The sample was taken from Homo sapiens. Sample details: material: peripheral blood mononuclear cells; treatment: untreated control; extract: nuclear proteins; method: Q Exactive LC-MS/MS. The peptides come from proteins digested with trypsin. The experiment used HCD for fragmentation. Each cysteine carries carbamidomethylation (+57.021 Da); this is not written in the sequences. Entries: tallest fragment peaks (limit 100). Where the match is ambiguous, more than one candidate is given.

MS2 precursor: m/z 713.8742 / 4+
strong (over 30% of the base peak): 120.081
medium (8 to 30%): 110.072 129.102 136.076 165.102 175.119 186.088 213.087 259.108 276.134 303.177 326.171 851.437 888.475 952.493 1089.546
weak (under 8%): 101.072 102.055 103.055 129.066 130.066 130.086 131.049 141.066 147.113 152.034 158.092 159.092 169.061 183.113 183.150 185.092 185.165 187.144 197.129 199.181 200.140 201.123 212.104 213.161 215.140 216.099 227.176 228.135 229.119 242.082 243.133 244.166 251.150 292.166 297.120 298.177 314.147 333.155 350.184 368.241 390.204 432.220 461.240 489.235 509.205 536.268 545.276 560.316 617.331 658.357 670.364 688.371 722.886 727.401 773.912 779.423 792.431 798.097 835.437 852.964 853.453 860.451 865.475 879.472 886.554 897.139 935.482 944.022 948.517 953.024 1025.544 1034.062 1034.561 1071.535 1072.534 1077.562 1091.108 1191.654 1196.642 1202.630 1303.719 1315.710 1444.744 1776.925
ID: FQGQPDIYKAFLEILHTYQKEQR (99%)
PTMs: none
Chemical formula: C132H198N34O37
Error: +0.7 ppm
Backbone bonds with an ion: 19 of 22
Observed mass: 2851.468 Da
Peaks accounted for: 175.119 is y1 | 303.177 is y2 | 432.220 is y3 | 560.316 is y4 | 688.371 is y5 | 851.437 is y6 | 952.493 is y7 | 1089.546 is y8 | 545.276 is y8^2+ | 1202.630 is y9 | 1315.710 is y10 | 658.357 is y10^2+ | 1444.744 is y11 | 722.886 is y11^2+ | 779.423 is y12^2+ | 852.964 is y13^2+ | 888.475 is y14^2+ | 1034.062 is y16^2+ | 727.401 is y17^3+ | 1196.642 is y19^2+ | 798.097 is y19^3+ | 276.134 is b2 | 333.155 is b3 | 158.092 is y1-NH3 | 670.364 is y5-H2O | 1071.535 is y8-H2O | 536.268 is y8-H2O^2+ | 879.472 is y14-H2O^2+ | 944.022 is y15-NH3^2+ | 1025.544 is y16-NH3^2+ | 259.108 is b2-NH3 | 185.092 is internal-PD-CO | 186.088 is internal-QG | 199.181 is internal-IL-CO | 200.140 is internal-KA | 201.123 is internal-DI-CO | 213.087 is internal-PD | 215.140 is internal-LE-CO | 227.176 is internal-IL | 229.119 is internal-DI | 243.133 is internal-LE | 251.150 is internal-LH | 292.166 is internal-YK | 314.147 is internal-QGQ | 326.171 is internal-PDI | 390.204 is internal-FLE | 461.240 is internal-AFLE | 489.235 is internal-PDIY | 617.331 is internal-PDIYK | 101.072 is Q immonium | 102.055 is E immonium | 110.072 is H immonium | 120.081 is F immonium | 136.076 is Y immonium | 1034.561 is y16^2+ isotope | 1072.534 is y8-H2O isotope